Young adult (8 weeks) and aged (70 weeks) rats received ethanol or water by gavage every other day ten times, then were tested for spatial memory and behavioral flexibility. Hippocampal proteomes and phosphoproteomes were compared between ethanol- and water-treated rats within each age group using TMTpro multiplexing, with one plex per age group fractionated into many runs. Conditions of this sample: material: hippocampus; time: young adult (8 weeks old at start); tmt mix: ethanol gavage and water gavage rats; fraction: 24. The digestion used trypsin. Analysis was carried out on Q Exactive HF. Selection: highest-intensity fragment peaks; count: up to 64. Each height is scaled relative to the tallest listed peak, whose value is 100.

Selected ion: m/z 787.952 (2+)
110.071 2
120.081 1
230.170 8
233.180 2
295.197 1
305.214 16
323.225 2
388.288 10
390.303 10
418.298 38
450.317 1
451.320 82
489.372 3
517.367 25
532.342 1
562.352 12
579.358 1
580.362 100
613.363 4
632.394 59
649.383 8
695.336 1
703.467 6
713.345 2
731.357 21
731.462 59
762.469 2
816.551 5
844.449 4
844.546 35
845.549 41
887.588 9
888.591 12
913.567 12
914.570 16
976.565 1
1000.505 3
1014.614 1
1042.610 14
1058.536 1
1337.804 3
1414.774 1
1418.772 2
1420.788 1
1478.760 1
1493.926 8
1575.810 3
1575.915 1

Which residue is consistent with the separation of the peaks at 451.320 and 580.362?
Observed 129.042, residue mass 129.043, matched to glutamate (E).

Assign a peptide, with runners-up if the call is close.
(+304.21)-LVDVIC(+47.98)EK(+304.21) (highly likely, 90%)

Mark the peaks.
451.32 = y1+; 580.36 = y2+; 731.36 = y3+; 1058.54 = y6+; 418.30 = b1+; 517.37 = b2+; 632.39 = b3+; 731.46 = b4+; 844.55 = b5+; 562.35 = y2-H2O+; 713.35 = y3-H2O+; 390.30 = a1+; 489.37 = a2+; 703.47 = a4+; 816.55 = a5+; 305.21 = tag ion

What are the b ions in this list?
b1, b2, b3, b4 and b5.

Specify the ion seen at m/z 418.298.
Ion: b1+. m/z: 418.298. Corresponds to the first residue (L), charge 1+.

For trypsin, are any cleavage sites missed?
No.